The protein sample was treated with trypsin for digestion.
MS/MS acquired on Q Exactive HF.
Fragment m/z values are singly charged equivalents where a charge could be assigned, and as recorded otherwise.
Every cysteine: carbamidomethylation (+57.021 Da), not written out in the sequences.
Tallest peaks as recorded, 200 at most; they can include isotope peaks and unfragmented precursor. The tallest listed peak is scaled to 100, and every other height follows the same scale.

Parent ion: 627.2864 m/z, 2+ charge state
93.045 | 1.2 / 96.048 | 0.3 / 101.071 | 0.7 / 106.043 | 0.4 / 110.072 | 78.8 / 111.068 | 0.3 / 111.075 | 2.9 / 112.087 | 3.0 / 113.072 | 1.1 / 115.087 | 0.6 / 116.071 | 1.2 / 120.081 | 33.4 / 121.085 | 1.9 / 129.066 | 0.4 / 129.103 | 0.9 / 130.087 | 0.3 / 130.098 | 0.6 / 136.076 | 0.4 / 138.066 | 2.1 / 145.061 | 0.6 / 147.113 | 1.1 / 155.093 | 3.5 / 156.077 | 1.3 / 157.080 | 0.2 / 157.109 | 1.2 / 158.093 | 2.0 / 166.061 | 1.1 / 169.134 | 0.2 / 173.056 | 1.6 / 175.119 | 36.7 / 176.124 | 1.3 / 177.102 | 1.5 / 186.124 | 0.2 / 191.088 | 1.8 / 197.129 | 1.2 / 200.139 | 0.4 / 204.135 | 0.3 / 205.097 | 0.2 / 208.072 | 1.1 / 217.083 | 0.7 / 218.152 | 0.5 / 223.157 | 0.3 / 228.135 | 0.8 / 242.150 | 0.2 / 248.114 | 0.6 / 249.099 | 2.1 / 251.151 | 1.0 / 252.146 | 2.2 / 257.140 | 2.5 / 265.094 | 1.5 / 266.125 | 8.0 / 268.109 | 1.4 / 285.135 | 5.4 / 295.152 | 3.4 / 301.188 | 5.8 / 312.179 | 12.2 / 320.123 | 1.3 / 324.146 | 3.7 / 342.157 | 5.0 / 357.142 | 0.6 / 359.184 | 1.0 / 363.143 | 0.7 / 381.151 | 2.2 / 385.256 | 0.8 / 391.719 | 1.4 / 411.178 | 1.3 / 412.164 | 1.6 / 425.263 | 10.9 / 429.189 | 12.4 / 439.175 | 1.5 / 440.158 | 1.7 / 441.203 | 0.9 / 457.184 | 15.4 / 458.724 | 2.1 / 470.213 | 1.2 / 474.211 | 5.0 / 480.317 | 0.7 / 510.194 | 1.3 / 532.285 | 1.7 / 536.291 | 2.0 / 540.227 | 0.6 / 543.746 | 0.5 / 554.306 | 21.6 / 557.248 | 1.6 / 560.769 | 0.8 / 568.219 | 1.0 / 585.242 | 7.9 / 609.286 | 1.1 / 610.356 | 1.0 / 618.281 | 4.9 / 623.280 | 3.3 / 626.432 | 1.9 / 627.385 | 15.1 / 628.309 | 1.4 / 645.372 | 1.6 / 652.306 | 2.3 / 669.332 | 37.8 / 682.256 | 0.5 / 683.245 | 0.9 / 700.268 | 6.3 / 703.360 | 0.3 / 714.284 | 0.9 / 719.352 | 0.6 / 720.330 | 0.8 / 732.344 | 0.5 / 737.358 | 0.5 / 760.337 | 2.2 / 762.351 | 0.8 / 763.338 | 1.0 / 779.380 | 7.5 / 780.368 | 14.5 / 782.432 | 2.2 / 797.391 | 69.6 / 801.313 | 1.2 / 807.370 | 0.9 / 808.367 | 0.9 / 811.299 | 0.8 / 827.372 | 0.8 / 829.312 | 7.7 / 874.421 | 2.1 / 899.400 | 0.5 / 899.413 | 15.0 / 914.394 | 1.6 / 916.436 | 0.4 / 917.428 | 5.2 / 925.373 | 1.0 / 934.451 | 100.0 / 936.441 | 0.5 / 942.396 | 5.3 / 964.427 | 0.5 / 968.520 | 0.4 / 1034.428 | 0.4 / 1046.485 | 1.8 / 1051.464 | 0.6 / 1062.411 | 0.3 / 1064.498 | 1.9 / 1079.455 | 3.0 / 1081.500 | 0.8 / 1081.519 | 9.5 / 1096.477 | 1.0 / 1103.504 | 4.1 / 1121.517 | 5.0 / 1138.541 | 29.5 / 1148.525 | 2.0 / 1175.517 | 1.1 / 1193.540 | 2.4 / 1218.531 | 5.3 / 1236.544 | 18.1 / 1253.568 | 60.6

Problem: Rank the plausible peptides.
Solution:
1. DGFHQDEIHR	99%

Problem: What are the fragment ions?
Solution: 101.07 (Q immonium), 110.07 (H immonium), 111.08 (H immonium+i), 112.09 (R-NH3 immonium), 120.08 (F immonium), 121.09 (F immonium+i), 145.06 (a2), 157.11 (y1-H2O), 158.09 (y1-NH3), 173.06 (b2), 175.12 (y1), 176.12 (y1+i), 177.10 (internal GF-CO), 205.10 (internal GF), 223.16 (internal IH-CO), 251.15 (internal IH), 257.14 (internal FH-CO), 266.13 (internal HQ), 285.14 (internal FH), 295.15 (y2-NH3), 312.18 (y2), 320.12 (b3), 342.16 (internal GFH), 381.15 (internal HQD), 425.26 (y3), 429.19 (a4), 439.18 (b4-H2O), 457.18 (b4), 458.72 (y7-H2O^2), 470.21 (internal GFHQ), 510.19 (internal HQDE), 536.29 (y4-H2O), 540.23 (b9^2), 554.31 (y4), 557.25 (a5), 560.77 (y9-H2O^2), 568.22 (b5-NH3), 585.24 (b5), 618.28 (precursor-H2O^2), 652.31 (y5-NH3), 669.33 (y5), 682.26 (b6-H2O), 683.25 (b6-NH3), 700.27 (b6), 779.38 (y6-H2O), 780.37 (y6-NH3), 797.39 (y6), 801.31 (a7), 811.30 (b7-H2O), 829.31 (b7), 916.44 (y7-H2O), 917.43 (y7-NH3), 925.37 (b8-NH3), 934.45 (y7), 942.40 (b8), 1051.46 (a9), 1064.50 (y8-NH3), 1079.46 (b9), 1081.52 (y8), 1121.52 (y9-NH3), 1138.54 (y9), 1253.57 (precursor)

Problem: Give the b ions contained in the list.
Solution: b2, b3, b4, b5, b6, b7, b8 and b9.